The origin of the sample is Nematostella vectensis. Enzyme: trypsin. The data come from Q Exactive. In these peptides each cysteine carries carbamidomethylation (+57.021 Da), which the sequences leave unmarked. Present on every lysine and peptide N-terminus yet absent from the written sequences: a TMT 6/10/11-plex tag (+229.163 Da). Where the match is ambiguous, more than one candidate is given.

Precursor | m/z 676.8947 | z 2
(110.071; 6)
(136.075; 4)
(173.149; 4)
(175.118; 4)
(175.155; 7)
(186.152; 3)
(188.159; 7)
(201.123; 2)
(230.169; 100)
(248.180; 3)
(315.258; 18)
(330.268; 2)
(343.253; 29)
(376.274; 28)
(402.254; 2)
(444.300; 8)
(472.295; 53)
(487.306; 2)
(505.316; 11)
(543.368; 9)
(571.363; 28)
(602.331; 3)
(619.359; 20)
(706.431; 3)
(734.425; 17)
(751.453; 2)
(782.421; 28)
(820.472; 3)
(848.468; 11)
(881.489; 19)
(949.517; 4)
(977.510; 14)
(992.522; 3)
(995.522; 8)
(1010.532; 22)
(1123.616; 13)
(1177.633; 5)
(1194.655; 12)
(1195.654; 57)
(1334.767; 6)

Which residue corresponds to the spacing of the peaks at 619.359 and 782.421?
The residue mass of tyrosine (Y) is 163.063, which matches the gap of 163.062.

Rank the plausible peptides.
LEVYNEK (99%)

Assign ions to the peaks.
376.274 (y1), 505.316 (y2), 619.359 (y3), 782.421 (y4), 881.489 (y5), 1010.532 (y6), 343.253 (b1), 472.295 (b2), 571.363 (b3), 734.425 (b4), 848.468 (b5), 977.510 (b6), 487.306 (y2-H2O), 602.331 (y3-NH3), 992.522 (y6-H2O), 315.258 (a1), 444.300 (a2), 543.368 (a3), 706.431 (a4), 820.472 (a5), 949.517 (a6), 136.075 (Y immonium), 230.169 (tag ion)

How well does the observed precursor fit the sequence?
Calculated m/z 676.8949 implies an error of -0.3 ppm.